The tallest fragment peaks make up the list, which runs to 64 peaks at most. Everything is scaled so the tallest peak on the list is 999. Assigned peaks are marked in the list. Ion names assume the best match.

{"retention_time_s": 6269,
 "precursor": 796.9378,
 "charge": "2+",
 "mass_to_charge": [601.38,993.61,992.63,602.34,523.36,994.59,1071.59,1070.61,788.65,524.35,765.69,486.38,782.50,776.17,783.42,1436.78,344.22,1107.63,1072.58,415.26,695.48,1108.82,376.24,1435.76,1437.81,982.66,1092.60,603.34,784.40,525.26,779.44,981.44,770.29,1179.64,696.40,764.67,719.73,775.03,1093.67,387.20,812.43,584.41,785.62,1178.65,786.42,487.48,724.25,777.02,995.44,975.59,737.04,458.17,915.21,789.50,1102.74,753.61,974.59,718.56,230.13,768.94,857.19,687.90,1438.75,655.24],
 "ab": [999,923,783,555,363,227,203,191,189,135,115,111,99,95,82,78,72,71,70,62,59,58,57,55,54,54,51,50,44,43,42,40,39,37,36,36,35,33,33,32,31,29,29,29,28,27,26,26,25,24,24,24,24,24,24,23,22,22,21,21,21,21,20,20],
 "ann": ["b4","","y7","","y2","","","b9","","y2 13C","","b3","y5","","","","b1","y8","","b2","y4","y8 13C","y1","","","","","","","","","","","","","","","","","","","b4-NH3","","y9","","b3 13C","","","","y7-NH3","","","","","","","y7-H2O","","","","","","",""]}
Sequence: (tmt)-NAADPISGDFK(tmt)
Posterior probability: 99%
Modifications: a TMT 6/10/11-plex tag on the N-terminus and a TMT 6/10/11-plex tag on K11 | Theoretical neutral mass: 1591.8612 Da | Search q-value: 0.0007 | From protein: Proliferation marker protein Ki-67 (MKI67, P46013) | Organism: Homo sapiens | Residues whose order the peaks leave open: P5-I6, G8-D9

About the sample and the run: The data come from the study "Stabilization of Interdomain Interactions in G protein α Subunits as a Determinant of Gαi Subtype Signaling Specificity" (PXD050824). Material from Homo sapiens was analysed. Proximity-labeling proteomics compared the interaction partners of the closely related G protein subunits Gαi1 and Gαi2 to explain why Gαi1 engages targets such as PDZ-RhoGEF more strongly. Labeled proteins were digested on bead, multiplexed with TMT 11-plex and fractionated, so each run mixes all conditions. Enzyme used for proteolysis: trypsin. The instrument in this experiment was Orbitrap Fusion; ions were fragmented by CID. Low-resolution MS/MS; allow 0.5 m/z on fragment masses.